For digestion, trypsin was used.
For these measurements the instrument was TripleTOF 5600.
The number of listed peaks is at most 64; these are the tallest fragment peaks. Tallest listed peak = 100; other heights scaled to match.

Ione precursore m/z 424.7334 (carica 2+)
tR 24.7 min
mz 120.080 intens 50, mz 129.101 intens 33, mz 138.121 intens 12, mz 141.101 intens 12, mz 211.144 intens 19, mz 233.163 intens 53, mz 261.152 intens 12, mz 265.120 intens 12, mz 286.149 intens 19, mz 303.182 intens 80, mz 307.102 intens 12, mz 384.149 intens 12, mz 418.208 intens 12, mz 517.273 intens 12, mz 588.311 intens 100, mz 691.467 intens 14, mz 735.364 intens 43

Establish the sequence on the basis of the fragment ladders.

Precursor (2+) at m/z 424.7334: neutral mass 847.452 Da.

y ions, from the C-terminus, starting at water plus a proton (19.018):
y2 303.182: +284.164 = a gap consistent with Q + R
y3 418.208: +115.026 = D
y4 517.273: +99.065 = V
y5 588.311: +71.038 = A
y6 735.364: +147.053 = F
Last y ion to MH+: 113.10 = L/I

These singly charged ions give only part of the sequence: LFAVD(284.164 Da). L = Leu or Ile.

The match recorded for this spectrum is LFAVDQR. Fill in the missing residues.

QR weighs 284.160, for the gap of 284.164.
The peptide's calculated mass is 847.455 Da.

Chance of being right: 99%
Fragment annotation:
imm F 120.080
a2 233.163
y2-NH3 286.149
y2 303.182
y3 418.208
y4 517.273
y5 588.311
y6 735.364